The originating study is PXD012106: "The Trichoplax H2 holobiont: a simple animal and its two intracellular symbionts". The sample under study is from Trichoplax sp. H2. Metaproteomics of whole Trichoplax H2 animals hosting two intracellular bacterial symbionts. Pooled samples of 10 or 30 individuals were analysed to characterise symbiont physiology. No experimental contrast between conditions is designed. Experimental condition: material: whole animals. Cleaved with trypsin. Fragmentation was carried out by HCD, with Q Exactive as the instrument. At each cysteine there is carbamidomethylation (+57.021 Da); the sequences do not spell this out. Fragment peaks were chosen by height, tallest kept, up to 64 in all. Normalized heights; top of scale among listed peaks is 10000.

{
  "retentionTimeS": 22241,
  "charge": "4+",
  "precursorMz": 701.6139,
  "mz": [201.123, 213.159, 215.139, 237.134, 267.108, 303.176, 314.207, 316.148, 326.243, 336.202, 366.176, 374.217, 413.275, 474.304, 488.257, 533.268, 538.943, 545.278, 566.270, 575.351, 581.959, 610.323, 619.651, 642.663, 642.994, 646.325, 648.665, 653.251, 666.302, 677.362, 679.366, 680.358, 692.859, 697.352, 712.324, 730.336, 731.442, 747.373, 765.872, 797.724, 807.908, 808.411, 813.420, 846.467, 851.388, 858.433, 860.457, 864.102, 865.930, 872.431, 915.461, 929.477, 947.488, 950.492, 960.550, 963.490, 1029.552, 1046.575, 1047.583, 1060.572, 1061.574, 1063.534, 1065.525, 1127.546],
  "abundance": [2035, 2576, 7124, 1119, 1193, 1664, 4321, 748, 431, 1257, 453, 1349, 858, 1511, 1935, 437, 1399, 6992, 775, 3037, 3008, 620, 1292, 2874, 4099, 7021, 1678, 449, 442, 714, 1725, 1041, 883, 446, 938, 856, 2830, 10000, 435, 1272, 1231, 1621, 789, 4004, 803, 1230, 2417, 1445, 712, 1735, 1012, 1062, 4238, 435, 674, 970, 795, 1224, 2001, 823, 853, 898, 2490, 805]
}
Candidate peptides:
1. TIVVHEGVDDLGKGGHELSLTTGNAGAR: 0.99
Mods: none; Precursor mass error: +0.2 ppm; Intensity explained: 65%; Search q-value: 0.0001; Measured neutral mass: 2802.426 Da; Order taken from the database: T1-I2, E6-D9, G12-H16, G26-R28
Peak annotations: 201.123 -> int(LS) | 215.139 -> b2 | 237.134 -> int(VH) | 267.108 -> int(HE) | 303.176 -> y3 | 314.207 -> b3 | 336.202 -> int(VVH) | 366.176 -> int(VHE) | 374.217 -> y4 | 413.275 -> b4 | 488.257 -> y5 | 533.268 -> b10 2+ | 538.943 -> b16 3+ | 545.278 -> y6 | 581.959 -> b17 3+ | 619.651 -> b18 3+ | 646.325 -> y7 | 648.665 -> b19 3+ | 697.352 -> precursor-NH3 4+ | 747.373 -> y8 | 797.724 -> y24 3+ | 807.908 -> b16 2+ | 808.411 -> b16 2+ iso1 | 813.420 -> y17 2+ | 860.457 -> y9 | 872.431 -> b17 2+ | 929.477 -> y10-H2O | 947.488 -> y10 | 950.492 -> b9 | 963.490 -> b19-H2O 2+ | 1060.572 -> y11 | 1061.574 -> y11 iso1 | 1065.525 -> b10 | 1127.546 -> y23 2+
Further peaks fit a co-eluting peptide: VIISPTDDTISIDGVTSLVR (3+), giving 213.159 -> b2 | 326.243 -> b3 | 474.304 -> y4 | 575.351 -> y5 | 731.442 -> y7 | 846.467 -> y8 | 1046.575 -> y10